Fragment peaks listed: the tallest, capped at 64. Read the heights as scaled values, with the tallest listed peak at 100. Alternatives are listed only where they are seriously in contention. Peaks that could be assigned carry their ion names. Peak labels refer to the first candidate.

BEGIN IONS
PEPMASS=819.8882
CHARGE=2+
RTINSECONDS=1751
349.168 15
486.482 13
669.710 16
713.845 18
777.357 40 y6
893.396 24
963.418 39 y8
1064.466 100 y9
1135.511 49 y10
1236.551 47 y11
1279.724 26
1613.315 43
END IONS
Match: SLTTTATADAIEEC(cam)R
Probability: 0.90
Also possible: none
Modifications: carbamidomethylation on C14; Chemical formula: C65H111N19O28S; Monoisotopic mass: 1637.7567 Da; Error: +3.2 ppm; Cleavages seen: 5 of 14; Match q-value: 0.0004

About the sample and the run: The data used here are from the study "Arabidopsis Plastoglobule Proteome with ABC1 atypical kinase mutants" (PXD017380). The sample comes from Arabidopsis thaliana. Proteolytic enzyme: trypsin. Mass spectrometer used: Q Exactive.